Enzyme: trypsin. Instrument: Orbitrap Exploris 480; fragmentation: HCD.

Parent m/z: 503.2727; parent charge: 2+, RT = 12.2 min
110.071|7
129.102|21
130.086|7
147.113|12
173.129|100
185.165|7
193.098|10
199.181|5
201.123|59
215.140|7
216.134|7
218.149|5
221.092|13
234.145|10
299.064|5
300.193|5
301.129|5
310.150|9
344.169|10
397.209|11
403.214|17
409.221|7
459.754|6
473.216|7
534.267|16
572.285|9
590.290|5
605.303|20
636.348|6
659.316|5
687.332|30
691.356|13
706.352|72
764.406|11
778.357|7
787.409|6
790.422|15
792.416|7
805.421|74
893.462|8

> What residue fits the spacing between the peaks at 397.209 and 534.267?
The distance between the peaks is 137.058, which fits the residue mass of histidine (H), 137.059.

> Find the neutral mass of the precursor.
M = (m/z − 1.00728) × 2 = 1004.531 Da.

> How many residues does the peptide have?
Residues: 9.

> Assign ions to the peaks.
110.071 is imm. H, 129.102 is y1-18, 130.086 is y1-17, 147.113 is y1, 173.129 is a2, 201.123 is b2, 216.134 is y2-18, 234.145 is y2, 300.193 is b3, 301.129 is internal HY, 310.150 is internal TAH, 397.209 is y3, 403.214 is y7^2, 409.221 is internal VTAH, 459.754 is y8^2, 473.216 is internal TAHY, 534.267 is y4, 605.303 is y5, 706.352 is y6, 787.409 is y7-18, 805.421 is y7

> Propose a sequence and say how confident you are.
  SLVTAHYSK - very strong, 99%

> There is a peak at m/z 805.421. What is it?
The peak at m/z 805.421 is assigned to y7, which represents the last 7 residues (VTAHYSK), charge 1+.